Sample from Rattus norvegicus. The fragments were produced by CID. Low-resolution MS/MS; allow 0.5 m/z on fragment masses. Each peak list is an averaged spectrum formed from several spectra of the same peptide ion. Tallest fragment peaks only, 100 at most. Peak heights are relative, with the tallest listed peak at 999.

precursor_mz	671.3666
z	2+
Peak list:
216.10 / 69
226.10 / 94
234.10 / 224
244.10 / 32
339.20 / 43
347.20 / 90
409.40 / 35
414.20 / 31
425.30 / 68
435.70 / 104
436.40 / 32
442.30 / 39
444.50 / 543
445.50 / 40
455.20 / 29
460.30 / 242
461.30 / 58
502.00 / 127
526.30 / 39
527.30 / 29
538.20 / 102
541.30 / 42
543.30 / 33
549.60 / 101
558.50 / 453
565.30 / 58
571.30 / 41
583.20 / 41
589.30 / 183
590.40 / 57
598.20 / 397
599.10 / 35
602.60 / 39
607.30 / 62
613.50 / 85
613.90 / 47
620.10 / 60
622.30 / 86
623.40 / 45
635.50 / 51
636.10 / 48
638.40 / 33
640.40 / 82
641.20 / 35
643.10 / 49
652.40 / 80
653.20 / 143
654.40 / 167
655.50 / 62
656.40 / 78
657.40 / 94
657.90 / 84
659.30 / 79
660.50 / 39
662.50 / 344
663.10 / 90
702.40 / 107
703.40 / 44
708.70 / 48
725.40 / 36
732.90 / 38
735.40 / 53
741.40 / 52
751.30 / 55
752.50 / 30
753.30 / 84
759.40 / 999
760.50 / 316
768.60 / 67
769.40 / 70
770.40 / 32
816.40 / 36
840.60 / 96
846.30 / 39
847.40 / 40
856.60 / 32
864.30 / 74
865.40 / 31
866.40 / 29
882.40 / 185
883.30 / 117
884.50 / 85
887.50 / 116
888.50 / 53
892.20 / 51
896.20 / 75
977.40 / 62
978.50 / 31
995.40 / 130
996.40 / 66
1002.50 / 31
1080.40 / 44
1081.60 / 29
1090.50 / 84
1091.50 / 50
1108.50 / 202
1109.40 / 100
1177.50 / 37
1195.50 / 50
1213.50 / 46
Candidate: Q[Gln->pyro-Glu]DLDKGLELISK [0.99]
Explained intensity: 64%
Protein match: Mitochondrial import receptor subunit TOM70 (Tomm70, Q75Q39)
Taxon: Rattus norvegicus
Residues the ladder does not order: Q1-D2
Peak annotations: 216.10 is y2-18; 234.10 is y2; 347.20 is y3; 442.30 is y4-18; 444.50 is y8^2; 455.20 is b4; 460.30 is y4; 461.30 is y4 isotope; 502.00 is y9^2; 558.50 is y10^2; 565.30 is b5-18; 571.30 is y5-18; 583.20 is b5; 589.30 is y5; 590.40 is y5 isotope; 598.20 is b11^2; 622.30 is b6-18; 623.40 is b6-18 isotope; 662.50 is parent-18^2; 702.40 is y6; 703.40 is y6 isotope; 735.40 is b7-18; 741.40 is y7-18; 753.30 is b7; 759.40 is y7; 760.50 is y7 isotope; 864.30 is b8-18; 882.40 is b8; 883.30 is b8 isotope; 887.50 is y8; 888.50 is y8 isotope; 977.40 is b9-18; 995.40 is b9; 996.40 is b9 isotope; 1002.50 is y9; 1090.50 is b10-18; 1108.50 is b10; 1109.40 is b10 isotope; 1177.50 is b11-18; 1195.50 is b11